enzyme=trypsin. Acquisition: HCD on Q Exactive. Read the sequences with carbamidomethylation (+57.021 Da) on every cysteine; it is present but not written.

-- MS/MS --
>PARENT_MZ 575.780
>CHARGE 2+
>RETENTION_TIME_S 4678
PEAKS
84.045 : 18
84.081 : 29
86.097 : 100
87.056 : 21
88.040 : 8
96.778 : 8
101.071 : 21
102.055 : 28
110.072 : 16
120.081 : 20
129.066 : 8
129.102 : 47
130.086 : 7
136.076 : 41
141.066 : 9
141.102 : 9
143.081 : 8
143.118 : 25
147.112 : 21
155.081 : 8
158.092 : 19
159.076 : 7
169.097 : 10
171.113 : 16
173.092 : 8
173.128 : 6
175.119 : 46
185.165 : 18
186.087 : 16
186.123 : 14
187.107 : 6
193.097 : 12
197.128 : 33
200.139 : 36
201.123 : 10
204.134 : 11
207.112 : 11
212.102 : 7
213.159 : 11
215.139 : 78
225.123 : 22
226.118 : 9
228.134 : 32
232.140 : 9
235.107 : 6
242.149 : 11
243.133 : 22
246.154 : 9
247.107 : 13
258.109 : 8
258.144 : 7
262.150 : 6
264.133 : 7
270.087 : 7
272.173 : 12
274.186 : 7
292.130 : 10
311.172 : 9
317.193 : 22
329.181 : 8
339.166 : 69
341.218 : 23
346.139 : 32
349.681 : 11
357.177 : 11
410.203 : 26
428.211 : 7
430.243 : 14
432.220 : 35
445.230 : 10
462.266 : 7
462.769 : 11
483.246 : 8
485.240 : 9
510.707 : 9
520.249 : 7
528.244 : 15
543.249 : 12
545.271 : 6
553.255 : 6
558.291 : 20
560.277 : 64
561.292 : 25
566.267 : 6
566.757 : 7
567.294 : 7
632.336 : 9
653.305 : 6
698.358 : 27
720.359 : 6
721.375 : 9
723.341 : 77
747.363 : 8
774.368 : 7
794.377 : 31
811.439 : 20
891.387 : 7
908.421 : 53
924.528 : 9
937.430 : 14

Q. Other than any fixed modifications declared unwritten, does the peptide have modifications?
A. No modification to report.

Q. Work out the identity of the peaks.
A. 175.119 -> y1 +R; 246.154 -> y2 +A; 317.193 -> y3 +A; 432.220 -> y4 +D; 560.277 -> y5 +Q; 723.341 -> y6 +Y; 794.377 -> y7 +A; 908.421 -> y8 +N; 243.133 -> b2 +EL; 357.177 -> b3 +N; 428.211 -> b4 +A; 158.092 -> y1-NH3; 543.249 -> y5-NH3; 891.387 -> y8-NH3; 225.123 -> b2-H2O; 339.166 -> b3-H2O; 410.203 -> b4-H2O; 102.055 -> a1; 215.139 -> a2; 329.181 -> a3; 143.081 -> internal AA; 186.087 -> internal NA; 200.139 -> internal LN-CO; 207.112 -> internal AY-CO; 228.134 -> internal LN; 235.107 -> internal AY; 258.109 -> internal DAA; 264.133 -> internal YQ-CO; 292.130 -> internal YQ; 84.045 -> E-H2O immonium; 86.097 -> L/I immonium; 87.056 -> N immonium; 88.040 -> D immonium; 101.071 -> Q immonium; 136.076 -> Y immonium

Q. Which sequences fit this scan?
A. ELNAYQDAAR (prob. 99%)

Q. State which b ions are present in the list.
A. b2, b3 and b4.

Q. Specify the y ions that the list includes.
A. y1, y2, y3, y4, y5, y6, y7 and y8.

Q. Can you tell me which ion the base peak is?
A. The ion L/I immonium gives the peak at m/z 86.097; it corresponds to the immonium ion of leucine or isoleucine.

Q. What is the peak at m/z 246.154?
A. The ion observed at m/z 246.154 is y2. It represents the last 2 residues (AR), charge 1+.